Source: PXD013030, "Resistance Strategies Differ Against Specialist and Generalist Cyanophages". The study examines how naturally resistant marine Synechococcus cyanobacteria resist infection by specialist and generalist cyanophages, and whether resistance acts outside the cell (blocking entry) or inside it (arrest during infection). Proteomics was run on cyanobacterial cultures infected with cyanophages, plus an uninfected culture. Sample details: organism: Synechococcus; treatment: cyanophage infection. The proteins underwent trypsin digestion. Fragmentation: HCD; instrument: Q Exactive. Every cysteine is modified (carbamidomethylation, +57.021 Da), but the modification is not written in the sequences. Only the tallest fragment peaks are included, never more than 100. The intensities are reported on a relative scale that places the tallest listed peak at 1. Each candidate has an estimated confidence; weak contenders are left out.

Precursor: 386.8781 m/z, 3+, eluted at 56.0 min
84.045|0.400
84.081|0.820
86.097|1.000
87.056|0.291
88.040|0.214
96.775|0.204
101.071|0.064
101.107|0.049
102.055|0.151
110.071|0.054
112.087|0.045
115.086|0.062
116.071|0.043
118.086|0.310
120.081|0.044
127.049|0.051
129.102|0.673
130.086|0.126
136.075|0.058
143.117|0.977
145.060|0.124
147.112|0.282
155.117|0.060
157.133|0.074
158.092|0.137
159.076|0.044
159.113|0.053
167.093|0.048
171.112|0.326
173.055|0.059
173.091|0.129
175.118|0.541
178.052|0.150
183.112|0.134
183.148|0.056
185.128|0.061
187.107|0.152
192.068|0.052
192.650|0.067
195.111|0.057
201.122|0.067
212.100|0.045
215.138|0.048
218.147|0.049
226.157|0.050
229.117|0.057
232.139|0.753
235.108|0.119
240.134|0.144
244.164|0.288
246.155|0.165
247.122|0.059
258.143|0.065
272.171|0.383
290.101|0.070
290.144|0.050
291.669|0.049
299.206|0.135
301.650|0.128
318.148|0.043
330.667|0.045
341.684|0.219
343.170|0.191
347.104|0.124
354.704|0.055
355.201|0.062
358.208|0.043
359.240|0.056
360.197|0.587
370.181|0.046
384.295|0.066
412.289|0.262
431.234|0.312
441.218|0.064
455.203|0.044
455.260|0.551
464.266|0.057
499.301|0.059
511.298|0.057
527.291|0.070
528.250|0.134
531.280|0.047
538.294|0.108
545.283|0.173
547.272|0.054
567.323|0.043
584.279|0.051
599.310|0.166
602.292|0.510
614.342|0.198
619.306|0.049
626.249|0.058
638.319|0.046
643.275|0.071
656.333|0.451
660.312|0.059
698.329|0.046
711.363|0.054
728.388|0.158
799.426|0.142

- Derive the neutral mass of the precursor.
  1157.612 Da = 3 × (m/z − 1.00728).

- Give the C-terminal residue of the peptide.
  Residue: arginine (R).

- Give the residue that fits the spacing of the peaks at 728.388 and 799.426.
  The gap equals 71.038 and corresponds to alanine (A), which has a residue mass of 71.037.

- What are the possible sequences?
  KVAISDNAQGR
Conf.: 99%

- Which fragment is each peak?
  imm Q-NH3 (84.045); imm K-NH3 (84.081); imm L/I (86.097); imm N (87.056); imm D (88.040); imm Q (101.071); a1+ (101.107); imm R-NH3 (112.087); y1-NH3+ (158.092); y1+ (175.118); y2+ (232.139); b3+ (299.206); y3-NH3+ (343.170); y3+ (360.197); a4+ (384.295); b4+ (412.289); y4+ (431.234); y5-NH3+ (528.250); y5+ (545.283); b6+ (614.342); y6-NH3+ (643.275); y6+ (660.312); b7-NH3+ (711.363); b7+ (728.388); b8+ (799.426)

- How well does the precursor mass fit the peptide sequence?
  Expected m/z 386.8790; deviation -2.4 ppm.

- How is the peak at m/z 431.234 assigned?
  The signal at m/z 431.234 corresponds to y4+, namely the last 4 residues (AQGR), charge 1+.

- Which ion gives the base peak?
  At m/z 86.097: imm L/I, corresponding to the immonium ion of leucine or isoleucine.